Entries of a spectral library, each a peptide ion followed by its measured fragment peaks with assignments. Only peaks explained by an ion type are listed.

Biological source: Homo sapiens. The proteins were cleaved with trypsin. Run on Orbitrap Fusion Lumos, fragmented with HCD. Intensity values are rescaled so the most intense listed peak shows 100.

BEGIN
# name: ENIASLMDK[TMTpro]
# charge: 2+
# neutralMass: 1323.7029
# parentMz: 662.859
Mass|Abundance|annotation
200.14|7|internal NI-28
216.10|5|a2
226.08|75|b2-18
227.07|7|b2-17
228.13|5|internal NI
244.09|64|b2
254.15|9|internal IAS-18
272.16|5|internal IAS
305.21|8|cleaved tag
329.18|4|a3
339.17|22|b3-18
357.18|31|b3
410.20|10|b4-18
428.21|6|b4
451.32|61|y1
497.24|11|b5-18
515.25|4|b5
566.35|78|y2
697.39|100|y3
810.47|36|y4
879.49|5|y5-18
897.50|66|y5
950.53|5|y6-18
968.54|40|y6
END
P(correct): 0.99

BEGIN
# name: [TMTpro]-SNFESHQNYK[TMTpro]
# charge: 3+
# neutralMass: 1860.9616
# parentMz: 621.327
Mass|Abundance|annotation
110.07|74|imm. H
120.08|8|imm. F
136.08|9|imm. Y
305.21|24|cleaved tag
451.32|100|y1
494.74|11|b6-18^2
497.28|13|y5^2
503.75|15|b6^2
506.29|28|b2
567.78|23|b7^2
614.38|35|y2
615.65|19|prec-17^3
624.80|19|b8^2
625.36|9|a3
653.36|23|b3
728.43|48|y3
754.41|9|a4
782.40|52|b4
839.45|19|y4-17
841.44|12|a5
851.42|42|b5-18
856.48|29|y4
869.43|79|b5
END
P(correct): 0.99

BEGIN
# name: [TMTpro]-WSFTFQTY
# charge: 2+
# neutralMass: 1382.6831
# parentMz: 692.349
Mass|Abundance|annotation
120.08|100|imm. F
136.08|17|imm. Y
182.08|25|y1
212.10|9|internal QT-18
221.13|15|internal FT-28
230.11|5|internal QT
231.11|4|internal FT-18
249.12|4|internal FT
265.12|10|y2-18
276.13|13|internal FQ
283.13|33|y2
305.21|8|cleaved tag
377.18|3|internal TFQ
393.18|11|y3-18
463.30|10|a1
491.29|34|b1
550.33|4|a2
560.32|11|b2-18
578.33|45|b2
697.40|16|a3
707.38|14|b3-18
725.39|52|b3
798.45|14|a4
808.43|57|b4-18
826.44|86|b4
945.51|15|a5
955.50|15|b5-18
973.51|21|b5
1073.57|3|a6
1101.57|9|b6
END
P(correct): 0.99

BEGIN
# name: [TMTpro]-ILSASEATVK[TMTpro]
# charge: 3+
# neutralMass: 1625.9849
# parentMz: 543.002
Mass|Abundance|annotation
173.09|3|internal AT
189.09|3|internal SE-28
199.07|9|internal SE-18
217.08|7|internal SE
275.70|2|y2^2
288.12|2|internal ASE
305.21|6|cleaved tag
352.74|3|y4-18^2
390.30|4|a1
418.30|22|b1
451.32|100|y1
531.38|27|b2
550.39|42|y2
600.40|16|b3-18
618.42|24|b3
651.44|23|y3
661.46|2|a4
671.44|9|b4-18
689.45|31|b4
704.46|5|y4-18
722.47|8|y4
748.49|2|a5
758.47|27|b5-18
776.48|24|b5
877.53|2|a6
887.52|5|b6-18
905.53|17|b6
976.56|6|b7
1059.60|8|b8-18
END
P(correct): 0.99

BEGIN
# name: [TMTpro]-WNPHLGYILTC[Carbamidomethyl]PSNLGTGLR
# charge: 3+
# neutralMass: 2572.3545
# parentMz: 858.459
Mass|Abundance|annotation
110.07|13|imm. H
136.08|8|imm. Y
175.12|11|y1
207.12|15|internal PH-28
235.12|9|internal PH
305.21|8|cleaved tag
334.18|5|internal LGY
420.23|79|b4^2
476.77|43|b5^2
491.29|9|b1
503.29|9|y5
505.28|96|b6^2
586.81|84|b7^2
605.34|100|b2
616.38|5|y6
643.35|37|b8^2
699.90|11|b9^2
702.39|10|b3
730.42|5|y7
741.41|14|b10-18^2
811.45|5|a4
817.45|7|y8
839.45|18|b4
897.48|6|y9-17
914.50|86|y9
952.53|4|b5
1074.54|50|y10
1157.57|4|y11-18
1175.58|87|y11
1270.65|4|y12-18
1288.67|78|y12
1401.75|28|y13
1564.82|10|y14
1621.84|47|y15
1734.92|13|y16
END
P(correct): 0.99